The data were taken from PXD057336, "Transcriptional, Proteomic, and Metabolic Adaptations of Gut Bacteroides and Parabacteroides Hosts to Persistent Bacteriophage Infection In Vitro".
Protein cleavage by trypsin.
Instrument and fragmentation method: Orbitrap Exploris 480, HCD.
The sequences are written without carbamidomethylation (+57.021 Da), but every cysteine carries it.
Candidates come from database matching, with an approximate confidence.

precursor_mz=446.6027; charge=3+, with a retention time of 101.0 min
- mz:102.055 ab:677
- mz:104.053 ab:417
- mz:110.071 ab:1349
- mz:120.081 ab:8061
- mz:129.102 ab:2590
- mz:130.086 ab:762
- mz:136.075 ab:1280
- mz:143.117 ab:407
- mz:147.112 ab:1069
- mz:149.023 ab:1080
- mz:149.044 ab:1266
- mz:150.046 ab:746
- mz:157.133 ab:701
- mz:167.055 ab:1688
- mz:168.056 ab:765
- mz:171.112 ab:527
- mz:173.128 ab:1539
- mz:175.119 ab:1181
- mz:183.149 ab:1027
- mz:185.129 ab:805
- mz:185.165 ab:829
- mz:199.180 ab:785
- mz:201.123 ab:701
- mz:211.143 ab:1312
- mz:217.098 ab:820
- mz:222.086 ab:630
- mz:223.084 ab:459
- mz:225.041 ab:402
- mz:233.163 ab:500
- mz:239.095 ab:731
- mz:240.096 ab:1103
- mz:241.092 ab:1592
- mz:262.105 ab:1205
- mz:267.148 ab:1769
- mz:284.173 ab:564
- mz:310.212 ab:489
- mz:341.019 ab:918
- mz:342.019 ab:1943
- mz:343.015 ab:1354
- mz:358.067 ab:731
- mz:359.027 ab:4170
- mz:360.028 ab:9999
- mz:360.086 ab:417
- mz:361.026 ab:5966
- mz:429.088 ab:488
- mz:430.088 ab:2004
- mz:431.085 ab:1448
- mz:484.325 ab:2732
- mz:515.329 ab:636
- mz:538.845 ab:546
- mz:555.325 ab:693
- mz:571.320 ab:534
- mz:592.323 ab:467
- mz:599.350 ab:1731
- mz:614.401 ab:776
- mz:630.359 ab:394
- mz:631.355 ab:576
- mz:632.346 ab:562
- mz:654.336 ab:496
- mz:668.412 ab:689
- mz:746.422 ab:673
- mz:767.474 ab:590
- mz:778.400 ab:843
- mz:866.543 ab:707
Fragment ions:
- y1+ +K, 147.112
- y2+ +H, 284.173
- y5+ +ASI, 555.325
- y6+ +L, 668.412
- y7+ +V, 767.474
- y8+ +V, 866.543
- y10++ +PL, 538.845
- b5+, 571.320
- y1-H2O+, 129.102
- y1-NH3+, 130.086
- y2-NH3+, 267.148
- internal PLV, 310.212
- imm. H, 110.071
- imm. F, 120.081
Leading candidate: FNPLVVLASIHK (prob. 99%)
Mass error: -0.3 ppm; Backbone bonds with an ion: 7 of 11; Measured neutral mass: 1336.786 Da